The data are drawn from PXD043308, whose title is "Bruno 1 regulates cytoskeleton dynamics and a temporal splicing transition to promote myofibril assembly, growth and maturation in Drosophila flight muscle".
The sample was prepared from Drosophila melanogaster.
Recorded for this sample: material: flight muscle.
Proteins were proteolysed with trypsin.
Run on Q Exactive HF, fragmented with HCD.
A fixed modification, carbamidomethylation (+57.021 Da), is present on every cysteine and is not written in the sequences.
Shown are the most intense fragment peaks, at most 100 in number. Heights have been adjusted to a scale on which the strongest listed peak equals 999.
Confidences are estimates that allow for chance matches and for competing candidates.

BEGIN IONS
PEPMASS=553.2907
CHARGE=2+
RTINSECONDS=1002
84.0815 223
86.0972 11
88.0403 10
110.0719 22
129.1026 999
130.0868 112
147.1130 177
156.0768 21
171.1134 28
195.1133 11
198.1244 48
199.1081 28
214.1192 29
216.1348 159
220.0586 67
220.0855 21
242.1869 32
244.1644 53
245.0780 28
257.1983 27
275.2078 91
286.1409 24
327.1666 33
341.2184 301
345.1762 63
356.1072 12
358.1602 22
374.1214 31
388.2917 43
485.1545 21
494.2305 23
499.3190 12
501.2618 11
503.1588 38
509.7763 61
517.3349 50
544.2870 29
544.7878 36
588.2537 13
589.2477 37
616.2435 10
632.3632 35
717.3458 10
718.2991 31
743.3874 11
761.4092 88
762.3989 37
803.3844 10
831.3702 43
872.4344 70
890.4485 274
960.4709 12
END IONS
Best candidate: SKEEDELKK (confidence 99%)
Mass error: +0.5 ppm
Share of listed intensity explained: 79%
Backbone bonds with an ion: 8 of 8
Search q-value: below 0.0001
Precursor neutral mass: 1104.567 Da
Order taken from the database: none
Assigned peaks: imm. K-NH3 at 84.0815, imm. L/I at 86.0972, imm. D at 88.0403, y1-H2O at 129.1026, y1-NH3 at 130.0868, y1 at 147.1130, b2-H2O at 198.1244, b2-NH3 at 199.1081, b2 at 216.1348, int(LK) at 242.1869, int(ED) at 245.0780, y2-H2O at 257.1983, y2 at 275.2078, b3-H2O at 327.1666, b3 at 345.1762, int(EED-H2O) at 356.1072, int(DEL) at 358.1602, int(EED) at 374.1214, y3 at 388.2917, y8-NH3 2+ at 501.2618, y8 2+ at 509.7763, y4 at 517.3349, parent-H2O 2+ at 544.2870, parent-H2O 2+ isotope at 544.7878, b5 at 589.2477, y5 at 632.3632, y6-H2O at 743.3874, y6 at 761.4092, a7 at 803.3844, b7 at 831.3702, y7-H2O at 872.4344, y7 at 890.4485